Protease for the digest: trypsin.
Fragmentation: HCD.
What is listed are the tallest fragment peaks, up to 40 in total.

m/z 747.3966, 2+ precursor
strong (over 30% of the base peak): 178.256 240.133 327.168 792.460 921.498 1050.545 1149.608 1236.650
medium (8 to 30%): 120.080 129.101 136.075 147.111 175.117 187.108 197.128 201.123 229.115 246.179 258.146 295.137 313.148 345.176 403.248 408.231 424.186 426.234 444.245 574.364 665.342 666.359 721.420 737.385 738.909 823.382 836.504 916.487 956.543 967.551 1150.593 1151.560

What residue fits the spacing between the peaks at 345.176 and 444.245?
The gap is 99.069, which matches valine (V), residue mass 99.068.

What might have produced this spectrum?
GSISVEEAFNTLVK
Probability: 99%
Alternatives: none

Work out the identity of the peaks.
147.111 → y(1)
246.179 → y(2)
574.364 → y(5)
721.420 → y(6)
792.460 → y(7)
921.498 → y(8)
1050.545 → y(9)
1149.608 → y(10)
1236.650 → y(11)
258.146 → b(3)
345.176 → b(4)
444.245 → b(5)
129.101 → y(1)-H2O
666.359 → y(12)-H2O²⁺
240.133 → b(3)-H2O
327.168 → b(4)-H2O
426.234 → b(5)-H2O
187.108 → int SV
201.123 → int SI
120.080 → immonium F

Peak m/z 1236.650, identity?
At m/z 1236.650 the ion is y(11), which denotes the last 11 residues (SVEEAFNTLVK), charge 1+.

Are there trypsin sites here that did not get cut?
No missed sites.

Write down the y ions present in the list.
y1, y2, y5, y6, y7, y8, y9, y10 and y11.

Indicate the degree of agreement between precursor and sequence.
m/z calculated: 747.3959. Resulting error: +0.9 ppm.